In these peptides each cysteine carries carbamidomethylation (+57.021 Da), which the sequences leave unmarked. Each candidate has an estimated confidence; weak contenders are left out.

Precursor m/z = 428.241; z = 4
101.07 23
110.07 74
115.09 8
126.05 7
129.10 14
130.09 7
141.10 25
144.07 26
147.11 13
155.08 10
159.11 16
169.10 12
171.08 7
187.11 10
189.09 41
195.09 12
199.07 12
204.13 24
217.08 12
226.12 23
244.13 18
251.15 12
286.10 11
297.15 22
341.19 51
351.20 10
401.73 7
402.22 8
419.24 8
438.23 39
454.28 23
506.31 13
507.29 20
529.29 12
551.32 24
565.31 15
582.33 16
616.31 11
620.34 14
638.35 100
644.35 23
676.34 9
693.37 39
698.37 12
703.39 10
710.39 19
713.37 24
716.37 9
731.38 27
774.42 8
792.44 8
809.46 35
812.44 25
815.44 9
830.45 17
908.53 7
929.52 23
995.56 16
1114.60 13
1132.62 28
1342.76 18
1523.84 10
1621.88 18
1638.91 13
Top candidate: APQAPLHSVVQQLHGK 99%
Elemental formula: C76H124N24O21
Intensity explained: 53%
Cleavages seen: 14 of 15
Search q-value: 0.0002
Residues whose order the peaks leave open: P5-L6
Peak assignments:
- 147.11: y1 +K
- 204.13: y2 +G
- 341.19: y3 +H
- 454.28: y4 +L
- 582.33: y5 +Q
- 710.39: y6 +Q
- 809.46: y7 +V
- 908.53: y8 +V
- 995.56: y9 +S
- 1132.62: y10 +H
- 1342.76: y12 +PL
- 1638.91: y15 +PQA
- 169.10: b2 +AP
- 297.15: b3 +Q
- 129.10: y1-H2O
- 130.09: y1-NH3
- 187.11: y2-NH3
- 565.31: y5-NH3
- 693.37: y6-NH3
- 792.44: y7-NH3
- 1114.60: y10-H2O
- 1523.84: y14-H2O
- 1621.88: y15-NH3
- 698.37: b7-NH3
- 141.10: a2
- 195.09: internal HG
- 226.12: internal PQ
- 251.15: internal LH
- 507.29: internal PQAPL
- 644.35: internal PQAPLH
- 101.07: immonium Q
- 110.07: immonium H

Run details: Digestion was done with trypsin. The instrument in this experiment was Orbitrap Fusion Lumos.